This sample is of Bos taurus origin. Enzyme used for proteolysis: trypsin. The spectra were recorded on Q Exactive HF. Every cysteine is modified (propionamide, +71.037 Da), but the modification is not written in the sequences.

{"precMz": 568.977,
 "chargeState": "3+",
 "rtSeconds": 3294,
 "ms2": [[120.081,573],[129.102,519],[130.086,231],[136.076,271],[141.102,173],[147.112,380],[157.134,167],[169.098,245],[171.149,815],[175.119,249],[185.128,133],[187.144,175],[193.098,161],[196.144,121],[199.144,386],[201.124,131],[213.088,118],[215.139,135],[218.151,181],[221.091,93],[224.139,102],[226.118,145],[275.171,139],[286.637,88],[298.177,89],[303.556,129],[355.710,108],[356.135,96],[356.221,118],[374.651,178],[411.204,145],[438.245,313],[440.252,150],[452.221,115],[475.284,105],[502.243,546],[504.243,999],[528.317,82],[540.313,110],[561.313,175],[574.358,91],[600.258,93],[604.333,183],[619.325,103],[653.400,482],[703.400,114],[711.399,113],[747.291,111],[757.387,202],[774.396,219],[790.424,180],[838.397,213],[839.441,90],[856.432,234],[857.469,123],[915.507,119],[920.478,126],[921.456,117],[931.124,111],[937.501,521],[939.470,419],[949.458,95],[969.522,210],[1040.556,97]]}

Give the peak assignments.
y1-H2O 129.102 | y1-NH3 130.086 | y1 147.112 | y2-NH3 201.124 | y2 218.151 | b2-NH3 226.118 | y3 275.171 | y5 475.284 | b5 540.313 | y6 604.333 | b6 653.400 | y8-CH4SO 774.396 | y8 838.397

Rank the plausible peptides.
NKLPSLITSM[+15.9949]ETVGAK
Reliability: 99%

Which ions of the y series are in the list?
y1, y2, y3, y5, y6 and y8.